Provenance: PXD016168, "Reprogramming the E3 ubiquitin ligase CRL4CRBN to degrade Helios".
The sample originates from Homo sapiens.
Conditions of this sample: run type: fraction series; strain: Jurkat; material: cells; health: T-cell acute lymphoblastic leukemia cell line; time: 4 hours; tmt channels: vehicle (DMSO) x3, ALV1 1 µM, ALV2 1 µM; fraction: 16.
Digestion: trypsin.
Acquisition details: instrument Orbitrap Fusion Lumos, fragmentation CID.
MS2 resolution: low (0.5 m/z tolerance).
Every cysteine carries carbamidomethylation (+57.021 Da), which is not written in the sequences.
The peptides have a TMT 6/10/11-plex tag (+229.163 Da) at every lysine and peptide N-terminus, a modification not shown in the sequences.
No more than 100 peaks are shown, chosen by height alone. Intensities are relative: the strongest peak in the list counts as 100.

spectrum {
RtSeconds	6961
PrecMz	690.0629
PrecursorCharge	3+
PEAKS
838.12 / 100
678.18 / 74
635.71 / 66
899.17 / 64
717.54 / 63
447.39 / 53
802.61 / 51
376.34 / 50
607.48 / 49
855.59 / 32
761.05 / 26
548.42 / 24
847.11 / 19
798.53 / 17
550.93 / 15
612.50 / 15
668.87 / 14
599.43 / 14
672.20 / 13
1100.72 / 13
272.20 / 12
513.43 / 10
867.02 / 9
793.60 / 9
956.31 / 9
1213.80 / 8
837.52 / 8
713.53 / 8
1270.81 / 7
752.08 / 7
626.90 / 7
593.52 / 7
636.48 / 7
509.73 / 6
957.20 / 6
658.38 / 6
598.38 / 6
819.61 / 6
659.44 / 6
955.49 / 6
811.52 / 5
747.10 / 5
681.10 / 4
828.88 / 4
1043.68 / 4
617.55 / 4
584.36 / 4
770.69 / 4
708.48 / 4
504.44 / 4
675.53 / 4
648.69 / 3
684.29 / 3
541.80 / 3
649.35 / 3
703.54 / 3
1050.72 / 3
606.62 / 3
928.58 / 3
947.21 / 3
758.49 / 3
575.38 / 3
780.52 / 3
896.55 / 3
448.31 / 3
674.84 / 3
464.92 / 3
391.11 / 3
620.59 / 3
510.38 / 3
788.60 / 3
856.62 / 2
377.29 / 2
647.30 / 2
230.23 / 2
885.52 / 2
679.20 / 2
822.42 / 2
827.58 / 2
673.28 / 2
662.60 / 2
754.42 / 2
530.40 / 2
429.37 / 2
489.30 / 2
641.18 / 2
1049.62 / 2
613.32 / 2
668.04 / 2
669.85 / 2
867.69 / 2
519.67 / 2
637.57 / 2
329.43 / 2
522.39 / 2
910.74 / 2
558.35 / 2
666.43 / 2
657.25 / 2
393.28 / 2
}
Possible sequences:
* VAIVTGGTDGIGYSTAK - 99%
Theoretical neutral mass: 2067.1618 Da
Bond coverage: 13 of 16
Source protein: Polyprenol dehydrogenase (DHRSX, Q8N5I4)
Location: 45-61
Organism: Homo sapiens
Annotation: 376.34: y1, 377.29: y1 isotope, 429.37: y2-H2O, 447.39: y2, 448.31: y2 isotope, 513.43: b3 or y8++, 530.40: y3-H2O, 548.42: y3, 550.93: b10++, 607.48: b11++, 612.50: b4, 613.32: b4 isotope, 635.71: b12++ or y4, 678.18: y12++, 713.53: b5, 717.54: b13++, 761.05: b14++, 770.69: b6, 780.52: y5-H2O, 798.53: y5, 802.61: b15-H2O++, 811.52: b15++, 827.58: b7, 837.52: y6-H2O, 838.12: b16-H2O++, 847.11: b16++, 855.59: y6, 856.62: y6 isotope, 928.58: b8, 1043.68: b9, 1100.72: b10, 1213.80: b11, 1270.81: b12